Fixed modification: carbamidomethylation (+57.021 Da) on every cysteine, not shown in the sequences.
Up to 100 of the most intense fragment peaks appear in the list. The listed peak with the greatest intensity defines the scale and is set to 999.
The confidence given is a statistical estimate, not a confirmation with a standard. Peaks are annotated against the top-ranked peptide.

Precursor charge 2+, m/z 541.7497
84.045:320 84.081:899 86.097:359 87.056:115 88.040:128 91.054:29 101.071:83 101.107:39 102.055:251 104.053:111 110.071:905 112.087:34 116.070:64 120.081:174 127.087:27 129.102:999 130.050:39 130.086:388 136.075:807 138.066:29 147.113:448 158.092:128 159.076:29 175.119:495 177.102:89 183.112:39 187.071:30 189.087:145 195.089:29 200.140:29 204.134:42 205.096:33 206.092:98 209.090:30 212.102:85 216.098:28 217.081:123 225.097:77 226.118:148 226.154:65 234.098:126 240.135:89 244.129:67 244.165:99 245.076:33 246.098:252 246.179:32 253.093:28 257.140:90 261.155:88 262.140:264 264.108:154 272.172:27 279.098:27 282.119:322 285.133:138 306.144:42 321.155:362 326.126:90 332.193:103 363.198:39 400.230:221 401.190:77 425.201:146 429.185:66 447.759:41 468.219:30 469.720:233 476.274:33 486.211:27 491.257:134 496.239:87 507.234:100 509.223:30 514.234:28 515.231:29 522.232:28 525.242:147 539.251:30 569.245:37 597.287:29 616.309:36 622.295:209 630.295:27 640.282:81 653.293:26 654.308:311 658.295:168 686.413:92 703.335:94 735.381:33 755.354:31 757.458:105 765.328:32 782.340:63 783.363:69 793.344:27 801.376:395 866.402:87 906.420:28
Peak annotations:
- y1, 147.113
- y2, 262.140
- y3, 425.201
- y4, 496.239
- y5, 597.287
- y6, 654.308
- y7, 801.376
- y7^2+, 401.190
- y8^2+, 469.720
- b3, 282.119
- b4, 429.185
- b5, 486.211
- b7, 658.295
- y1-H2O, 129.102
- y1-NH3, 130.086
- y2-H2O, 244.129
- y7-H2O, 783.363
- b3-H2O, 264.108
- b6-H2O, 569.245
- b7-H2O, 640.282
- a7, 630.295
- int. FGT, 306.144
- imm(K-NH3), 84.081
- imm(D), 88.040
- imm(K), 101.107
- imm(H), 110.071
- imm(F), 120.081
- imm(Y), 136.075
Candidate: GSHFGTAYDK (99%)
Mods: none; Matched intensity: 53%; Observed mass: 1081.485 Da
Looks chimeric with: MGHAGAIIAGGK, charge 2, m/z 541.79; its peaks: y2 204.134, y3 261.155, b3 326.126, y4 332.193, y8 686.413, y9 757.458

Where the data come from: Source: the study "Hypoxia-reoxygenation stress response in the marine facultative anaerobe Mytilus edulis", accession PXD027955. This sample is of Mytilus edulis origin. Sample details: material: digestive gland mitochondria; extract: phosphoprotein enrichment; treatment: normoxic control. Protease used: trypsin. MS used: Q Exactive.